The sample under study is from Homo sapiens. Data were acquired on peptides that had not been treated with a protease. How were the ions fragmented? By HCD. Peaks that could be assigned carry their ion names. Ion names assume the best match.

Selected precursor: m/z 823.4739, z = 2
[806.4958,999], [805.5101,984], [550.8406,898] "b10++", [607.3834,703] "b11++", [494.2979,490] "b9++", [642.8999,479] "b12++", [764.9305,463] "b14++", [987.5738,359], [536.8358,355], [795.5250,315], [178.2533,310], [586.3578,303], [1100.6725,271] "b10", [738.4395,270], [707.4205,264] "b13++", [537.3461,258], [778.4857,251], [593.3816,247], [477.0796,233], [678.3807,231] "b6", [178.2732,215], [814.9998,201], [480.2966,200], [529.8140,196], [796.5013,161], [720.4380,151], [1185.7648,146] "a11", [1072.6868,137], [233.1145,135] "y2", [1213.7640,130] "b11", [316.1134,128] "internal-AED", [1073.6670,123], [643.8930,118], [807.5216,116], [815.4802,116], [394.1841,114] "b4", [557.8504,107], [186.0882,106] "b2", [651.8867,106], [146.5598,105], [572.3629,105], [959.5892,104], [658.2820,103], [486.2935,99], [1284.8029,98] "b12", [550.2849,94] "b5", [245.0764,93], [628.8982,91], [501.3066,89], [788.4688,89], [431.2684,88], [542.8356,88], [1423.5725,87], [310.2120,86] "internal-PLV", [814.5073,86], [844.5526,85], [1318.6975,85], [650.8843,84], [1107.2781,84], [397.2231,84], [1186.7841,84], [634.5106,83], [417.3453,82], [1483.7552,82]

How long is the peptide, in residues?
Length: 15 residues.

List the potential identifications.
ANAHRKPLVIIAEDV (confidence 99%)

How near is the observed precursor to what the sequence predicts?
m/z (calc) = 823.4728; error = +1.3 ppm.

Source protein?
60 kDa heat shock protein, mitochondrial (HSPD1, P10809), residues 264 to 278.